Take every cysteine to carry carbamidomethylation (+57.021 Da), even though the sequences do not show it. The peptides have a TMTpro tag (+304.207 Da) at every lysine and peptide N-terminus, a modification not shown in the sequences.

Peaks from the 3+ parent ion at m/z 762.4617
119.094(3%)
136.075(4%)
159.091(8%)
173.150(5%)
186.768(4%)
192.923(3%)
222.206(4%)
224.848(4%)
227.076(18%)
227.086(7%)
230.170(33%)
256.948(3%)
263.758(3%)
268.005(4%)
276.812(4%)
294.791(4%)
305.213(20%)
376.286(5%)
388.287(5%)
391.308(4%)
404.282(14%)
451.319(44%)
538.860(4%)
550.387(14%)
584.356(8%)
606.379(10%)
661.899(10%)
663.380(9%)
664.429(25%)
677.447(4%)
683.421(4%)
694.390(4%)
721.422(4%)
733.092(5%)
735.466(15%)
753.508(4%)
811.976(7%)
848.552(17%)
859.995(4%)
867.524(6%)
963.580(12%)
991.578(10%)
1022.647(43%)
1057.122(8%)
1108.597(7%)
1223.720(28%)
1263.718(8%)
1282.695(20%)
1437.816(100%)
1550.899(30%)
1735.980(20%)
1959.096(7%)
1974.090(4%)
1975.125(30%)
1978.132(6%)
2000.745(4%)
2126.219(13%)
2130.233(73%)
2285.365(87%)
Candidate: VKADGSGVDLANVK - 99%
Calculated mass: 2284.3572 Da; Precursor mass error: +2.6 ppm; Intensity explained: 57%; Bond coverage: 9 of 13; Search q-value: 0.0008; Order not shown by the fragments: K2-D4, G5-G7
Fragment matches: 305.21 -> tag ion, 376.29 -> a1, 404.28 -> b1, 451.32 -> y1, 550.39 -> y2, 661.90 -> b8(2+), 664.43 -> y3, 735.47 -> y4, 848.55 -> y5, 963.58 -> y6, 1022.65 -> b4, 1223.72 -> b7, 1263.72 -> y10, 1437.82 -> b9, 1550.90 -> b10, 1735.98 -> b12, 2285.37 -> precursor

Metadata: The digesting enzyme was trypsin. MS/MS acquired on Orbitrap Exploris 480. Fragment m/z values are singly charged equivalents where a charge could be assigned, and as recorded otherwise.